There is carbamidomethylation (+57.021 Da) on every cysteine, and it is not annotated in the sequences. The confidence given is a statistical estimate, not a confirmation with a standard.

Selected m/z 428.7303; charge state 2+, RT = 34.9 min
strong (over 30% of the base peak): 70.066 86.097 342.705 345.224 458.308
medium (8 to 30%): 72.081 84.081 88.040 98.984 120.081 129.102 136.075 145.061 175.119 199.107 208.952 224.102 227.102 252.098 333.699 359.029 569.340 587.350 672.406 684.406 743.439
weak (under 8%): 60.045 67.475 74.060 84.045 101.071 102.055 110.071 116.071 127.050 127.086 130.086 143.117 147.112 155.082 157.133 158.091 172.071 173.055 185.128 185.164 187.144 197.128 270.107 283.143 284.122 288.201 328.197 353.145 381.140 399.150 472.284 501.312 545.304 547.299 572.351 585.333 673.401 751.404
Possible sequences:
1. DGPEIGLR	very strong
Mods: none
Elemental formula: C36H61N11O13
Share of listed intensity explained: 67%
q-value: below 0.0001
Protein: Diacylglycerol kinase alpha (DGKA, P23743)
Taxon: Homo sapiens
Explained peaks:
70.066 → imm. P
84.045 → imm. E-H2O
86.097 → imm. L/I
88.040 → a1
102.055 → imm. E
127.086 → int(GP-CO)
145.061 → a2
155.082 → int(GP)
158.091 → y1-NH3
173.055 → b2
175.119 → y1
199.107 → int(PE-CO)
227.102 → int(PE)
252.098 → b3-H2O
270.107 → b3
284.122 → int(GPE)
288.201 → y2
328.197 → y3-NH3
333.699 → y6-H2O++
342.705 → y6++
345.224 → y3
381.140 → b4-H2O
399.150 → b4
458.308 → y4
569.340 → y5-H2O
587.350 → y5
684.406 → y6

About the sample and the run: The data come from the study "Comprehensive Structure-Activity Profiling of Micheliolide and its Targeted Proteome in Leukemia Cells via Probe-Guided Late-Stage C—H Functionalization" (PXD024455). The sample was prepared from Homo sapiens. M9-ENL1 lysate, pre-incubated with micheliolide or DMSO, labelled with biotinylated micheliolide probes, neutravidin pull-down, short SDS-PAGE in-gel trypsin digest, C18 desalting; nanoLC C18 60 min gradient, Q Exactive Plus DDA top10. Conditions of this sample: strain: M9-ENL1; material: cell lysate; extract: neutravidin pull-down with biotinylated micheliolide probe. Protease for the digest: trypsin. Peptides were fragmented with HCD and the spectra were recorded on Q Exactive Plus.